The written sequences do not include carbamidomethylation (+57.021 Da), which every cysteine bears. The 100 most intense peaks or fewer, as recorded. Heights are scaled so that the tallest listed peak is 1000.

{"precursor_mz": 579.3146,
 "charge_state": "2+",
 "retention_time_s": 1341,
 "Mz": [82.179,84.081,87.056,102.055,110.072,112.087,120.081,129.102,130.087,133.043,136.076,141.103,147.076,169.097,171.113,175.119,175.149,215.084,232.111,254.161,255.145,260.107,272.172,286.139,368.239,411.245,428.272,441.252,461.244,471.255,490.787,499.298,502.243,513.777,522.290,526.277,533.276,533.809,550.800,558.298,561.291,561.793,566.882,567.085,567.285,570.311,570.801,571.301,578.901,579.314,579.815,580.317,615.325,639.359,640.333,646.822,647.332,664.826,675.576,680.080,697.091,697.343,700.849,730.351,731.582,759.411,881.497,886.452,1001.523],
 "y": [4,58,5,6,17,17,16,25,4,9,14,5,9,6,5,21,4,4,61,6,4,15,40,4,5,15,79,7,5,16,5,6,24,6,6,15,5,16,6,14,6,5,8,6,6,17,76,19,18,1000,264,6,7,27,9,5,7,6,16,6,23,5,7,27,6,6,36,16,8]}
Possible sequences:
  CVK(gg)LDRPR (confidence 99%)
Calculated monoisotopic mass: 1156.6135 Da; Intensity explained: 82%; Bonds covered: 7 of 7; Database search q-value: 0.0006; Neutral mass: 1156.615 Da; Order not fixed by the main ion series: none
Fragment matches:
- 112.087: immonium R-17
- 133.043: a1
- 175.119: y1
- 232.111: a2
- 254.161: y2-18
- 255.145: y2-17
- 260.107: b2
- 272.172: y2
- 411.245: y3-17
- 428.272: y3
- 441.252: y6-17(2+)
- 471.255: int. K(gg)LD
- 490.787: y7-17(2+)
- 499.298: y7(2+)
- 502.243: b3
- 526.277: y4-17
- 570.311: prec-18(2+)
- 570.801: prec-17(2+)
- 571.301: prec-17(2+) isotope
- 579.314: prec(2+)
- 579.815: prec(2+) isotope
- 580.317: prec(2+) 2nd isotope
- 615.325: b4
- 639.359: y5-17
- 730.351: b5
- 881.497: y6-17
- 886.452: b6

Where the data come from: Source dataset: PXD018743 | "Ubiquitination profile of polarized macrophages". Taxon: Mus musculus. Sample details: material: macrophages; treatment: interleukin-4; extract: K-ε-GG ubiquitin remnant peptide enrichment. Enzyme: trypsin. The spectra come from Q Exactive, and fragmentation was by HCD.